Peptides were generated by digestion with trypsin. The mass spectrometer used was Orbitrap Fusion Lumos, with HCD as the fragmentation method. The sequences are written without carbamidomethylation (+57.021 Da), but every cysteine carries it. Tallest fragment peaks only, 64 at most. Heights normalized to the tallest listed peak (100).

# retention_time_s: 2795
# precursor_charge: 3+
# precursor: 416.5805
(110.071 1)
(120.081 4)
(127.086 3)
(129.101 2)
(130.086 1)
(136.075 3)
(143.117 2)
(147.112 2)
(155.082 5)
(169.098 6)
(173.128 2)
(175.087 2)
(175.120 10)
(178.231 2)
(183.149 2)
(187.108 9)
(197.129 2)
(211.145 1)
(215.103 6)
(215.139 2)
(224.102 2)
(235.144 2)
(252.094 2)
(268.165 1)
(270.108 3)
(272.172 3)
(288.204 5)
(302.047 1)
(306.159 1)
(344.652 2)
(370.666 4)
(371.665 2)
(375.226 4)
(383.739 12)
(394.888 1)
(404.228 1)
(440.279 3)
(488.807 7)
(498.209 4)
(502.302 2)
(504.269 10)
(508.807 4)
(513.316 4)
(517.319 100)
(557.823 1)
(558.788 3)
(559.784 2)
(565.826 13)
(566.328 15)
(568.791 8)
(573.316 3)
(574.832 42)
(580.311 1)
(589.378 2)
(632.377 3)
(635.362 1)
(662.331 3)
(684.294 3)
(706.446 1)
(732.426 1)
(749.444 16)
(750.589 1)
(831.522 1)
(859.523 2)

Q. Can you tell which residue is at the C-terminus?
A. R (arginine).

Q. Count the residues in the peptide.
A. Peptide length = 11 residues.

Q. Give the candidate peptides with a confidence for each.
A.
* VDGPLPRPQLR	high

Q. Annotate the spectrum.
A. {"127.086": "int. GP-CO", "155.082": "int. GP", "175.120": "y1", "183.149": "int. PL-CO", "187.108": "a2", "211.145": "int. PL", "215.103": "b2", "268.165": "int. GPL", "270.108": "int. DGP", "288.204": "y2", "375.226": "y6-NH3^2", "383.739": "y6^2", "440.279": "y7^2", "488.807": "y8^2", "508.807": "y9-NH3^2", "513.316": "y4", "517.319": "y9^2", "565.826": "y10-H2O^2", "566.328": "y10-H2O^2+i", "574.832": "y10^2", "749.444": "y6-NH3"}

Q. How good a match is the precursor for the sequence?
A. The m/z calculates to 416.5788, so the error is +4.1 ppm.

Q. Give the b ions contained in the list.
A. b2.

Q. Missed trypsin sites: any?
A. No missed sites.